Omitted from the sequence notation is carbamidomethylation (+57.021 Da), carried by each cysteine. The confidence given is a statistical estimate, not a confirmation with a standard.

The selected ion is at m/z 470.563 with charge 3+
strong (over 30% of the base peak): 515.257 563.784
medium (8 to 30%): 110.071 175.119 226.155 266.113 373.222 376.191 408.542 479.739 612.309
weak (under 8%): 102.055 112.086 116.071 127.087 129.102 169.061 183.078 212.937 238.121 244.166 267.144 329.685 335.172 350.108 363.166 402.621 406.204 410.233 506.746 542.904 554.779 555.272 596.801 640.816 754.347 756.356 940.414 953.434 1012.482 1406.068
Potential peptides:
  EGPPAGQDREPTR (0.99)
Modified residues: none
Elemental formula: C57H92N20O22
Monoisotopic mass: 1408.6695 Da
Bonds covered: 8 of 12
From protein: Protein naked cuticle homolog 2 (NKD2, Q969F2)
Residues: 185-197
Taxon: Homo sapiens
Order taken from the database: G6-D8, R9-E10, P11-T12
Ion assignments:
a1	102.055
immonium R-NH3	112.086
b2-H2O	169.061
y1	175.119
b3-H2O	266.113
y5++	329.685
b4-H2O	363.166
y3	373.222
y10+++	376.191
y11+++	408.542
y8++	479.739
y9-NH3++	506.746
y9++	515.257
y10-H2O++	554.779
y10-NH3++	555.272
y10++	563.784
y11++	612.309
y12++	640.816
y6-NH3	756.356
y9-NH3	1012.482

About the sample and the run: Sample organism: Homo sapiens. Conditions of this sample: strain: U2OS; extract: His10-SUMO-2 conjugate purification (denaturing). The protein sample was treated with trypsin for digestion. Ion dissociation was performed by HCD.